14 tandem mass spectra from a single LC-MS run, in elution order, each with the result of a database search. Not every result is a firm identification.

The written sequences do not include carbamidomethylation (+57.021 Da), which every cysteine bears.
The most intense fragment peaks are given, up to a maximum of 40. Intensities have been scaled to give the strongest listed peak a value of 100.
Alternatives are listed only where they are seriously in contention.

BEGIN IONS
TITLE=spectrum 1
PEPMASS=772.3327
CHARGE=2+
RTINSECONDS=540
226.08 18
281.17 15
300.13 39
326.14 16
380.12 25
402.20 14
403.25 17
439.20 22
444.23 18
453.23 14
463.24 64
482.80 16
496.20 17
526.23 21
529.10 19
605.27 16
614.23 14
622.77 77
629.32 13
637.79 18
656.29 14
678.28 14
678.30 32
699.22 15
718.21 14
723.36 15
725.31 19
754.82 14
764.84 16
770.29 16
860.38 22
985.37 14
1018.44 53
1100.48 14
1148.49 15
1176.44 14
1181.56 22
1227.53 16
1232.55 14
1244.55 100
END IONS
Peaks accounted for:
| m/z | ion |
|---|---|
| 463.24 | y4 |
| 860.38 | y7 +M[Oxidation]SY |
| 1018.44 | y9 +GT |
| 1244.55 | y11 +PE |
| 622.77 | y11²⁺ |
| 300.13 | b3 +GNQ |
| 526.23 | b5 +PE |
Call: GNQPEGTM[Oxidation]SYSTQK (confidence 90%)
Modifications: oxidation on M8 | Theoretical neutral mass: 1542.6620 Da | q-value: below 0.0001

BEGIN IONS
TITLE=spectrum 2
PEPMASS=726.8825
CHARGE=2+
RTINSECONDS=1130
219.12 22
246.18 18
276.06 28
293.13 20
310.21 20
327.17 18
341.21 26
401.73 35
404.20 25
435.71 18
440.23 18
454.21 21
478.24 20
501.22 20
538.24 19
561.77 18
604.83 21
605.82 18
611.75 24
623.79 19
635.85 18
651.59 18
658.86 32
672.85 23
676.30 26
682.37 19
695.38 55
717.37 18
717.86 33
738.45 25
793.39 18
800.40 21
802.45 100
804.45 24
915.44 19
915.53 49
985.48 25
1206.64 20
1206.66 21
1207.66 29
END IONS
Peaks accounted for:
| m/z | ion |
|---|---|
| 246.18 | y2 +VK |
| 802.45 | y7 |
| 401.73 | y7²⁺ |
| 915.53 | y8 +I |
| 1206.66 | y11 +SGF |
| 538.24 | b5 |
| 738.45 | y7-CH4SO |
| 327.17 | b4-CH4SO |
| 219.12 | a2 |
| 1207.66 | y11 iso1 |
Call: M[Oxidation]VSGFIPM[Oxidation]KPSVK (confidence 90%)
Modifications: oxidation on M1 and oxidation on M8 | Theoretical neutral mass: 1451.7516 Da | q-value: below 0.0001

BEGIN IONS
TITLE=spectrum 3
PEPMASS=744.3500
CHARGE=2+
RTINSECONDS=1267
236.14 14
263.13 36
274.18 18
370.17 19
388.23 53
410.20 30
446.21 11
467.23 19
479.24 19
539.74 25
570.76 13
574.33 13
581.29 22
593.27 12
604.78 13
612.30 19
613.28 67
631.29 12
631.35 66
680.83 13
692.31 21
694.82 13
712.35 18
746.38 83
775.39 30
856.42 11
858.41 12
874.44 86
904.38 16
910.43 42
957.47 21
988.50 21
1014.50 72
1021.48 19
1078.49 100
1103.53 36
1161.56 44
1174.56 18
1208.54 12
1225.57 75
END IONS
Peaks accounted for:
| m/z | ion |
|---|---|
| 274.18 | y2 +VR |
| 388.23 | y3 +N |
| 574.33 | y5 +SV |
| 631.35 | y6 +G |
| 746.38 | y7 +D |
| 874.44 | y8 +Q |
| 1021.48 | y9 +M[Oxidation] |
| 1078.49 | y10 +G |
| 539.74 | y10²⁺ |
| 1225.57 | y11 +F |
| 613.28 | y11²⁺ |
| 694.82 | y12²⁺ +Y |
| 263.13 | b2 +VY |
| 410.20 | b3 +F |
| 467.23 | b4 +G |
| 856.42 | y8-H2O |
| 957.47 | y9-CH4SO |
| 1014.50 | y10-CH4SO |
| 1161.56 | y11-CH4SO |
| 1208.54 | y11-NH3 |
| 581.29 | y11-CH4SO²⁺ |
| 604.78 | y11-NH3²⁺ |
| 712.35 | prec-CH4SO²⁺ |
Call: VYFGM[Oxidation]QDGSVNVR (confidence 99%)
Modifications: oxidation on M5 | Theoretical neutral mass: 1486.6875 Da | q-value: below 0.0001

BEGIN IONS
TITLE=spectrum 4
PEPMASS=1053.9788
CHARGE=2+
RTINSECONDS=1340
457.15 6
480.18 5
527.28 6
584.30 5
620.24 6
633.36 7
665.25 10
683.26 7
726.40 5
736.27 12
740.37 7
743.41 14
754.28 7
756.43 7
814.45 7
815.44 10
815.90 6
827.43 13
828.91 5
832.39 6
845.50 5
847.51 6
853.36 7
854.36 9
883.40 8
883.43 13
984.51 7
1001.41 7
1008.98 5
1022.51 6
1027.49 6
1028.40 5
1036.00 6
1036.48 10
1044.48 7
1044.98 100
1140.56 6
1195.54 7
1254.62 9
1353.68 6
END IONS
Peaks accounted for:
| m/z | ion |
|---|---|
| 1140.56 | y10 |
| 1254.62 | y12 +GG |
| 1353.68 | y13 +V |
| 883.43 | y17²⁺ |
| 683.26 | b6 |
| 754.28 | b7 +A |
| 853.36 | b8 +V |
| 665.25 | b6-H2O |
| 736.27 | b7-H2O |
| 1044.98 | prec-H2O²⁺ |
Call: EPDPEDAVGGSGEAEEHLIR (confidence 90%)
Modifications: none | Theoretical neutral mass: 2105.9502 Da | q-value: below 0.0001

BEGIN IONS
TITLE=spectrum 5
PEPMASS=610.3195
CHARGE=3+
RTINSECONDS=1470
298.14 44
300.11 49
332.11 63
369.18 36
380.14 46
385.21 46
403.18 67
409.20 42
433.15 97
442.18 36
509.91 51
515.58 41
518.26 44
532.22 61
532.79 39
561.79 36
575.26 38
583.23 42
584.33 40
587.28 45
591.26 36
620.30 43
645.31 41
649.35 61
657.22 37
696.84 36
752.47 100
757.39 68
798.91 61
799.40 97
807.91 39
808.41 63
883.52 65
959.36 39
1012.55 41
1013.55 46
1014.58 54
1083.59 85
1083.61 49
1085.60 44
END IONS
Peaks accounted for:
| m/z | ion |
|---|---|
| 752.47 | y6 |
| 883.52 | y7 +M |
| 1012.55 | y8 +E |
| 1083.61 | y9 +A |
| 649.35 | y11²⁺ +DV |
| 757.39 | y13²⁺ +SE |
| 807.91 | y14²⁺ +T |
| 798.91 | y14-H2O²⁺ |
| 385.21 | b4-H2O |
| 332.11 | internal SED |
| 433.15 | internal TSED |
| 808.41 | y14²⁺ iso1 |
| 1013.55 | y8 iso1 |
Call: TITSEDVAEMHNILKK (confidence 90%)
Modifications: none | Theoretical neutral mass: 1827.9400 Da | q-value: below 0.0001

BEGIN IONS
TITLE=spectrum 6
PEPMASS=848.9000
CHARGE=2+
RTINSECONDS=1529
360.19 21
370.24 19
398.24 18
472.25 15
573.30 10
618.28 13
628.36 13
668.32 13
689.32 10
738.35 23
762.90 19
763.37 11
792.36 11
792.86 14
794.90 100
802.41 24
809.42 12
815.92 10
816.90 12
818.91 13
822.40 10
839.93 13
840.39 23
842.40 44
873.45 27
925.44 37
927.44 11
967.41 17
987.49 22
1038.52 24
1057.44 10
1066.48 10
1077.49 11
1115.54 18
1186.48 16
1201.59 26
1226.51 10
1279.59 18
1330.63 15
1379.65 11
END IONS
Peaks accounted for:
| m/z | ion |
|---|---|
| 472.25 | y4 |
| 763.37 | y6 +YQ |
| 1057.44 | y8 +M[Oxidation]M[Oxidation] |
| 1186.48 | y9 +E |
| 792.36 | y13²⁺ |
| 398.24 | b4 |
| 370.24 | a4 |
| 816.90 | prec-CH4SO²⁺ |
| 840.39 | prec-NH3²⁺ |
| 792.86 | y13²⁺ iso1 |
Call: LGNLLEM[Oxidation]M[Oxidation]YQEPAR (confidence 90%)
Modifications: oxidation on M7 and oxidation on M8 | Theoretical neutral mass: 1695.7960 Da | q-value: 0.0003

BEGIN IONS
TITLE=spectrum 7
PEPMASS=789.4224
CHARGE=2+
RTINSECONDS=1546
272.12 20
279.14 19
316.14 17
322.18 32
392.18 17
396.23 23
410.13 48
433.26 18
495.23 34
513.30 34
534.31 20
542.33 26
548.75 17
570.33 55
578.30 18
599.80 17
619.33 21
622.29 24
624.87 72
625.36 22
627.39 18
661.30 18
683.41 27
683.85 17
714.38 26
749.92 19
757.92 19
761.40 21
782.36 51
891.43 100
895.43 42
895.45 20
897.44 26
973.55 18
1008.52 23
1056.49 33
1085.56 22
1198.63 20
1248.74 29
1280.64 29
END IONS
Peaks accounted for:
| m/z | ion |
|---|---|
| 782.36 | y6 |
| 895.45 | y7 +L |
| 1008.52 | y8 +I |
| 570.33 | b6 |
| 683.41 | b7 +I |
| 396.23 | b4-H2O |
| 542.33 | a6 |
Call: GLKDGVILCTLM[Oxidation]NK (confidence 60%)

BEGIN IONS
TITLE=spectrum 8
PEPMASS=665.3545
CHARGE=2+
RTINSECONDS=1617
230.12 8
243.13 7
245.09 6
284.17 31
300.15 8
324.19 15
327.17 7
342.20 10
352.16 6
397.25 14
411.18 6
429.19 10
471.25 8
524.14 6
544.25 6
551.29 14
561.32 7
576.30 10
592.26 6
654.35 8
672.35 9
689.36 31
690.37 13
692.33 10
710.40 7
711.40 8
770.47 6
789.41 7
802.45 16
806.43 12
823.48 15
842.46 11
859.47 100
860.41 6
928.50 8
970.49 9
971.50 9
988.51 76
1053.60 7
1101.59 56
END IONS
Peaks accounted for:
| m/z | ion |
|---|---|
| 284.17 | y2 +HK |
| 397.25 | y3 +L |
| 689.36 | y5 +EY |
| 802.45 | y6 +L |
| 859.47 | y7 +G |
| 988.51 | y8 +E |
| 1101.59 | y9 +L |
| 551.29 | y9²⁺ |
| 342.20 | b3 +EVL |
| 471.25 | b4 +E |
| 672.35 | y5-NH3 |
| 970.49 | y8-H2O |
| 971.50 | y8-NH3 |
| 324.19 | b3-H2O |
| 243.13 | internal LE |
| 300.15 | internal LEG |
| 429.19 | internal EGLE |
Call: EVLEGLEYLHK (confidence 99%)
Modifications: none | Theoretical neutral mass: 1328.6976 Da | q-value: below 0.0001

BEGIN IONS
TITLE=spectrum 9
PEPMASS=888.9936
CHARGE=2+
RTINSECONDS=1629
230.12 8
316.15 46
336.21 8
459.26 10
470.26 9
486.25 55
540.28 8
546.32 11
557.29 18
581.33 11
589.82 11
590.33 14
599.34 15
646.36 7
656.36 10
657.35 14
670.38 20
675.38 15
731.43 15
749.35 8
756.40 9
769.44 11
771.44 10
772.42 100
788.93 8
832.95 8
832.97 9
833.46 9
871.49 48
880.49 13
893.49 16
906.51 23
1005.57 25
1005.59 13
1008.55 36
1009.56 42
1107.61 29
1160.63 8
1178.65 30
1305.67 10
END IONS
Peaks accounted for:
| m/z | ion |
|---|---|
| 546.32 | y5 |
| 772.42 | y7 +PE |
| 871.49 | y8 +V |
| 1008.55 | y9 +H |
| 1107.61 | y10 +V |
| 1178.65 | y11 +A |
| 589.82 | y11²⁺ |
| 646.36 | y12²⁺ +L |
| 731.43 | y14²⁺ +LG |
| 788.93 | y15²⁺ +D |
| 316.15 | b3 +ISD |
| 486.25 | b5 +LG |
| 599.34 | b6 +L |
| 670.38 | b7 +A |
| 769.44 | b8 +V |
| 906.51 | b9 +H |
| 1005.57 | b10 +V |
| 657.35 | y6-H2O |
| 1160.63 | y11-H2O |
| 581.33 | b6-H2O |
| 880.49 | prec-NH3²⁺ |
| 1009.56 | y9 iso1 |
Call: ISDLGLAVHVPEGQTIK (confidence 99%)
Modifications: none | Theoretical neutral mass: 1775.9781 Da | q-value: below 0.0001

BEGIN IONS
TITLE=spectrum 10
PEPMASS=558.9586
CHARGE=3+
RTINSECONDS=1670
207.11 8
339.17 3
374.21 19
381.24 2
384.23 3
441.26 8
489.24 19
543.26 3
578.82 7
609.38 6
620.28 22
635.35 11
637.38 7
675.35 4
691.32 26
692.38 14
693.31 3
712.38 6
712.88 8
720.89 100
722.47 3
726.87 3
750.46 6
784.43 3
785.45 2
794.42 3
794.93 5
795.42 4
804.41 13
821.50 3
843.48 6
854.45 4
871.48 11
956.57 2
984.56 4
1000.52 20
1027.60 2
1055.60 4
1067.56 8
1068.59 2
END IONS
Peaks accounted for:
| m/z | ion |
|---|---|
| 374.21 | y3 +AQR |
| 489.24 | y4 +D |
| 620.28 | y5 +M |
| 691.32 | y6 +A |
| 804.41 | y7 +L |
| 1000.52 | y9 +PV |
| 578.82 | y10²⁺ +R |
| 635.35 | y11²⁺ +L |
| 692.38 | y12²⁺ +N |
| 720.89 | y13²⁺ +G |
| 794.42 | y14²⁺ +F |
| 675.35 | b6 |
| 871.48 | b8 +PV |
| 984.56 | b9 +L |
| 1055.60 | b10 +A |
| 712.38 | y13-NH3²⁺ |
| 854.45 | b8-NH3 |
| 207.11 | a2 |
| 843.48 | a8 |
| 956.57 | a9 |
| 1027.60 | a10 |
| 384.23 | internal NLR |
| 441.26 | internal GNLR |
| 712.88 | y13-NH3²⁺ iso1 |
| 794.93 | y14²⁺ iso1 |
Call: SFGNLRPVLAMDAQR (confidence 99%)
Modifications: none | Theoretical neutral mass: 1673.8672 Da | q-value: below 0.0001

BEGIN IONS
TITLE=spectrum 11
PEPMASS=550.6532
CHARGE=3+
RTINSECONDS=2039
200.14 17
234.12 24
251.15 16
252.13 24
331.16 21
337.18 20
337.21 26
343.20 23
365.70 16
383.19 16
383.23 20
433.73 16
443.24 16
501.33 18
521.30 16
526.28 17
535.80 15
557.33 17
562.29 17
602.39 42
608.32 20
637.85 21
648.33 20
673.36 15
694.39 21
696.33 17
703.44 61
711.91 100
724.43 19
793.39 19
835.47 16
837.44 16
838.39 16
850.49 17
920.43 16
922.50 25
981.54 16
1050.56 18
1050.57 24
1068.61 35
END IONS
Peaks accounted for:
| m/z | ion |
|---|---|
| 501.33 | y5 |
| 602.39 | y6 +T |
| 703.44 | y7 +T |
| 1068.61 | y10 +HDL |
| 711.91 | y13²⁺ +LQL |
| 200.14 | a2 |
| 331.16 | internal TTGA |
| 343.20 | internal TGAL |
Call: NILQLHDLTTGALLK (confidence 90%)
Modifications: none | Theoretical neutral mass: 1648.9512 Da | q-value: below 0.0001

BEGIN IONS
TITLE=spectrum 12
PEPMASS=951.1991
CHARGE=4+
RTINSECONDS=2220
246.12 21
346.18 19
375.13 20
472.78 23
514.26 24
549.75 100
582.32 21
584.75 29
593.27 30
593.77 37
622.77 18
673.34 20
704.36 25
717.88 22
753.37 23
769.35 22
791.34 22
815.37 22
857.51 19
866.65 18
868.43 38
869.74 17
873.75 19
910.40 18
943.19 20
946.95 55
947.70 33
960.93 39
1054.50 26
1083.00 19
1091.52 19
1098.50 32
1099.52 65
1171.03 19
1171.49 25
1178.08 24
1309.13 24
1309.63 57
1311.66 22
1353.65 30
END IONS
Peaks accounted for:
| m/z | ion |
|---|---|
| 514.26 | y4 |
| 1098.50 | y9 |
| 549.75 | y9²⁺ |
| 593.27 | y10²⁺ +S |
| 910.40 | y15²⁺ |
| 960.93 | y16²⁺ +T |
| 1171.03 | y19²⁺ +CLF |
| 857.51 | b8 |
| 472.78 | b9²⁺ +S |
| 704.36 | b19³⁺ |
| 1178.08 | b21²⁺ +DE |
| 1309.13 | b23²⁺ +FD |
| 584.75 | y10-NH3²⁺ |
| 946.95 | prec-NH3⁴⁺ |
| 375.13 | internal DVC |
| 593.77 | y10²⁺ iso1 |
| 1309.63 | b23²⁺ iso1 |
Call: VPLPHSILSESSDVCLFTKDEFDSPEQTEGFYK (confidence 90%)
Modifications: only the fixed ones | Theoretical neutral mass: 3800.7767 Da | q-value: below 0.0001

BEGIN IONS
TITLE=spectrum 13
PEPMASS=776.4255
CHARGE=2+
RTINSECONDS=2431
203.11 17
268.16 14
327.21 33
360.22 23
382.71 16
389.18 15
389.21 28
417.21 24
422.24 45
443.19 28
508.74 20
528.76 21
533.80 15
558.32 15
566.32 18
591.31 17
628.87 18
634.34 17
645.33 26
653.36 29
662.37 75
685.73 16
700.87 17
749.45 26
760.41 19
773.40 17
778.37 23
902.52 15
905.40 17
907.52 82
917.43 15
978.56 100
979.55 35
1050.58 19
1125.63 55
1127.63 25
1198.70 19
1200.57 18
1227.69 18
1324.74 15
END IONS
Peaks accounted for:
| m/z | ion |
|---|---|
| 422.24 | y3 +FQK |
| 749.45 | y6 +TLL |
| 907.52 | y8 +SA |
| 978.56 | y9 +A |
| 1125.63 | y10 +F |
| 662.37 | y12²⁺ +PT |
| 645.33 | b6 |
| 653.36 | y12-H2O²⁺ |
| 417.21 | internal PTFA |
Call: LDPTFASATLLFQK (confidence 90%)
Modifications: none | Theoretical neutral mass: 1550.8344 Da | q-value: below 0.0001

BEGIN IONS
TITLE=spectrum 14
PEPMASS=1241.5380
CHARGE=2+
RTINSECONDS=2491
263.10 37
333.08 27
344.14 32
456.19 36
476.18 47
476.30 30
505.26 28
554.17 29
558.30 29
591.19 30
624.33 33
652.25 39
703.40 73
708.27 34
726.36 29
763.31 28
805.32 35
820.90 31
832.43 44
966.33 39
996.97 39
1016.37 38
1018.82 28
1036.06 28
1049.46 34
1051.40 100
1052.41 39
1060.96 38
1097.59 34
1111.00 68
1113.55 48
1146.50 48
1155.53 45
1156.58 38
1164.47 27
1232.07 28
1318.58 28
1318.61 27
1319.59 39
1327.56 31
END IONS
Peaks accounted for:
| m/z | ion |
|---|---|
| 703.40 | y6 |
| 832.43 | y7 +E |
| 1155.53 | y9 +CY |
| 1318.58 | y10 +Y |
| 1060.96 | y17²⁺ |
| 263.10 | b2 +FD |
| 708.27 | b6 |
| 1051.40 | b9 +DEV |
| 1164.47 | b10 +L |
| 1327.56 | b11 +Y |
| 1146.50 | b10-H2O |
| 505.26 | internal EVLY |
| 1319.59 | y10 iso1 |
Call: FDVECGDEVLYCYEVQLESK (confidence 90%)
Modifications: only the fixed ones | Theoretical neutral mass: 2481.0716 Da | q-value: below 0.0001

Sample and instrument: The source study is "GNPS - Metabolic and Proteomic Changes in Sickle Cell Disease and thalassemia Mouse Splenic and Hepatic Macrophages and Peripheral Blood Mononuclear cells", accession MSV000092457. The sample was sourced from Mus musculus. Recorded for this sample: material: spleen macrophages; health: beta-thalassemia; genotype: Hbbth3/+ (heterozygous beta1/beta2 globin deletion). Peptides were generated by digestion with trypsin. Measurements were performed with timsTOF Pro 2 as the instrument.